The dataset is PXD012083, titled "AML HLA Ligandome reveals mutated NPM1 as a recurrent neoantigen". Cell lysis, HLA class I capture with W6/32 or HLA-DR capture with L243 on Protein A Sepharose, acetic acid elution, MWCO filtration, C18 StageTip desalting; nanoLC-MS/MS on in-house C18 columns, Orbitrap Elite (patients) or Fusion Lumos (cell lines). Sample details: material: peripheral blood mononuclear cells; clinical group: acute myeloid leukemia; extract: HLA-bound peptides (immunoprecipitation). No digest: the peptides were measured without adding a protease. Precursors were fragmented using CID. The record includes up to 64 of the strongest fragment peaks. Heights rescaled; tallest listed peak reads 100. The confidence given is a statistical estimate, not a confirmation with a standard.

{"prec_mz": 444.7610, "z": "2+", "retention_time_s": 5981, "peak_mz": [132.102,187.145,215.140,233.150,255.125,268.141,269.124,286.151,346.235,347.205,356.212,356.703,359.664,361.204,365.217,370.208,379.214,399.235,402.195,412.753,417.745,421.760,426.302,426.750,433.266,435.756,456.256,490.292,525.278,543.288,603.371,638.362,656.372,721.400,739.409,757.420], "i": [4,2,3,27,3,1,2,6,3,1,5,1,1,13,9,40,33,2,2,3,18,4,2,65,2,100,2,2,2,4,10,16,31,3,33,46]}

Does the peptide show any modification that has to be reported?
Negative.

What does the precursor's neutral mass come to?
887.507 Da. Working: subtract the proton mass 1.00728 from the m/z, then multiply by 2.

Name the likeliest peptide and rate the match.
{"ERLGSLTL": "99%"}

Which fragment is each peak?
y1+ at 132.102; y2-H2O+ at 215.140; y2+ at 233.150; b2-H2O+ at 268.141; b2-NH3+ at 269.124; b2+ at 286.151; y3+ at 346.235; b7-H2O++ at 370.208; b7++ at 379.214; b3+ at 399.235; y4+ at 433.266; parent-H2O++ at 435.756; b4+ at 456.256; y5+ at 490.292; b5-H2O+ at 525.278; b5+ at 543.288; y6+ at 603.371; b6-H2O+ at 638.362; b6+ at 656.372; b7-H2O+ at 739.409; b7+ at 757.420

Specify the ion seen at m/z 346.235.
m/z 346.235 is assigned as y3+, that is, the last 3 residues (LTL), charge 1+.

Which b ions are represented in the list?
b2, b3, b4, b5, b6 and b7.

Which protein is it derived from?
Nuclear receptor coactivator 4 (NCOA4, Q13772), residues 123 to 130.

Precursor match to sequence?
Using the theoretical m/z of 444.7611, one obtains an error of -0.2 ppm.